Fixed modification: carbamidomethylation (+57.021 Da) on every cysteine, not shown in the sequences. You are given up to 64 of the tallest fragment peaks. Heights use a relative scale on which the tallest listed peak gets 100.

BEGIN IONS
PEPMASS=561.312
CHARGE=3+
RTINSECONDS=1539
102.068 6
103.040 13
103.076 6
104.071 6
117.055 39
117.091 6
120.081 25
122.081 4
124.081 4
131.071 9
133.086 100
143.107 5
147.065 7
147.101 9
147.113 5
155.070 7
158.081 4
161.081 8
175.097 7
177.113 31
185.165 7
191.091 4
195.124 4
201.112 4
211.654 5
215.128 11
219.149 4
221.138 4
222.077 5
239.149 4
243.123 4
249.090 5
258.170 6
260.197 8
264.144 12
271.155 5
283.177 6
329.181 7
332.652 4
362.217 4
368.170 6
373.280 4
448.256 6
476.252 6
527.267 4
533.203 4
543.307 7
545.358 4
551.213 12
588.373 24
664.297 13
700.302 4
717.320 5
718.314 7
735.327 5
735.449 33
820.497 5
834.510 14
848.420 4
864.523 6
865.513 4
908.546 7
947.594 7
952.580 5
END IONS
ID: M(ox)TSTNLALVFGSALLK (confident, 99%)
Formula: C75H128N18O23S; Calculated monoisotopic mass: 1680.9120 Da; Intensity explained: 24%; Protein's organism: Homo sapiens; Measured neutral mass: 1680.914 Da; Order not fixed by the main ion series: M1-T2, S3-N5, V9-F10, G11-A13
Fragment ions: 120.081 F immonium, 588.373 y6, 834.510 y8, 664.297 b6, 551.213 b5, 260.197 y2, 947.594 y9, 329.181 int TNL, 718.314 b7-NH3, 147.113 y1, 717.320 b7-H2O, 249.090 b2, 735.327 b7, 533.203 b5-H2O, 848.420 b8, 373.280 y3

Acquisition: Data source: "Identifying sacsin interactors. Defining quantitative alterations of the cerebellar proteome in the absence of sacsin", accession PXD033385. The study's record names Homo sapiens and Mus musculus. The proteins underwent trypsin digestion. Ions fragmented via HCD.